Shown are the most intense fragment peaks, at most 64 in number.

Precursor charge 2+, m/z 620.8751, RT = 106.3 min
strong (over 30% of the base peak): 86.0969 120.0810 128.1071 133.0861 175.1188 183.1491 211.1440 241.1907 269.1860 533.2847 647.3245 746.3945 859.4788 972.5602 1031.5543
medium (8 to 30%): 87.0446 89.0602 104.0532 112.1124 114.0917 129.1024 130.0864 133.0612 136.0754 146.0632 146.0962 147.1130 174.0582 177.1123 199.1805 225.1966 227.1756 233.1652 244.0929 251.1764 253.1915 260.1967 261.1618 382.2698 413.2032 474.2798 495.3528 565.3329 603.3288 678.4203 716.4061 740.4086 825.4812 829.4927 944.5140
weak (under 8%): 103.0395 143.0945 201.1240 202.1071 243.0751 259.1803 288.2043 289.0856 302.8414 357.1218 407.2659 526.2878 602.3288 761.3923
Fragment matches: y1 = 175.1188, y5 = 533.2847, y6 = 647.3245, y7 = 746.3945, y8 = 859.4788, y9 = 972.5602, b2 = 269.1860, b3 = 382.2698, b4 = 495.3528, b2-H2O = 251.1764, a1 = 128.1071, a2 = 241.1907, int LI-CO = 199.1805, int LI = 227.1756, immonium L/I = 86.0969, immonium F = 120.0810
Assignment: [+42.0106]-LLILVNPFGGR
How sure: 70%
Precursor neutral mass: 1239.736 Da

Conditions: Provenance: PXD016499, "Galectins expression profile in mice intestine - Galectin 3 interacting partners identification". Sample origin: Mus musculus. Sample conditions: strain: C57BL/6; material: jejunum enterocytes. The proteins were cleaved with trypsin. Fragmentation type: HCD.